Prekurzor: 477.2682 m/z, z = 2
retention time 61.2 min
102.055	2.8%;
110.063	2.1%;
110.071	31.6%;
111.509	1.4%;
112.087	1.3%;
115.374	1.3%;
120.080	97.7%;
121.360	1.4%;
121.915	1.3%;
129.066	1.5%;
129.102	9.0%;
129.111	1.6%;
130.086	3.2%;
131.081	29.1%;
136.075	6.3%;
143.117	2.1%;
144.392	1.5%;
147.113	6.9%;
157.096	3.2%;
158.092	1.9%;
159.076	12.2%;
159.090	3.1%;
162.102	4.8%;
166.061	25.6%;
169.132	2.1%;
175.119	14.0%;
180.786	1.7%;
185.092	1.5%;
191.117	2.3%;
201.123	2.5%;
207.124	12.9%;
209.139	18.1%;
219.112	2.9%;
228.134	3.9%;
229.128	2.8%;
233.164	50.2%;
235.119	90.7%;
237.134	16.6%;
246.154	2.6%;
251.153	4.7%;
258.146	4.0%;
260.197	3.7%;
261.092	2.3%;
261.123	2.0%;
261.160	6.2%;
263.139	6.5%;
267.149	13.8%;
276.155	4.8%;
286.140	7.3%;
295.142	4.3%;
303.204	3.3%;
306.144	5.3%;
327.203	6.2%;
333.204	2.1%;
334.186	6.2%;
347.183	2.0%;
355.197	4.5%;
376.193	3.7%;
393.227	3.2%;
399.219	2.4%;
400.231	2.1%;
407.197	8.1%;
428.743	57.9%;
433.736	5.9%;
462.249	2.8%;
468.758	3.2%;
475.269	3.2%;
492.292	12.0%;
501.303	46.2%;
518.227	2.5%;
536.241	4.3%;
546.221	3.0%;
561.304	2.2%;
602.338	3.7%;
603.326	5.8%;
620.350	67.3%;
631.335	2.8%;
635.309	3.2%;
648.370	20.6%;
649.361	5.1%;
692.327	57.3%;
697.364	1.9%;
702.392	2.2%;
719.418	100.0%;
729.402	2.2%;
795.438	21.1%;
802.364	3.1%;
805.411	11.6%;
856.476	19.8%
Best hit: PHVQVFAR [99%]
Calculated monoisotopic mass: 952.5243 Da
Precursor mass error: -2.6 ppm
Share of listed intensity explained: 56%
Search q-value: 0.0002
Protein match: Endoplasmic reticulum transmembrane helix translocase (ATP13A1, Q9HD20)
Position in protein: 832-839
Organism: Homo sapiens
Cleavage: one end was not made by the enzyme
Stretches of unproven order: none
Identified fragments:
y6 719.418
Imm-F 120.080
b2 235.119
y5 620.350
y7^2 428.743
Imm-H 110.071
y7 856.476
HV-CO internal 209.139
HV internal 237.134
y1 175.119
a2 207.124
y4 492.292
VQV internal 327.203
b3 334.186
y5-NH3 603.326
VQ internal 228.134
y3-NH3 376.193
y3 393.227
precursor-NH3^2 468.758
y4-NH3 475.269
FA internal 219.112
b4 462.249
y2-NH3 229.128
y2 246.154
FA-CO internal 191.117
y6-NH3 702.392
y1-NH3 158.092
Imm-R-NH3 112.087

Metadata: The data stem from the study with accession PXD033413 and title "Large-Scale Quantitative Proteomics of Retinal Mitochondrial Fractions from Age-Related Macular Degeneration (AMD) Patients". Species: Homo sapiens. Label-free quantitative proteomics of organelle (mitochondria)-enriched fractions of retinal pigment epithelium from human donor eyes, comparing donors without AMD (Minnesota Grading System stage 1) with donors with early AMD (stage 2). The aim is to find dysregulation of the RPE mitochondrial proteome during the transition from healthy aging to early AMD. Experimental condition: material: retinal pigment epithelium, organelle-enriched fraction; clinical group: early AMD (Minnesota Grading System stage 2). Enzyme used for proteolysis: trypsin. Data acquired on Orbitrap Fusion Lumos.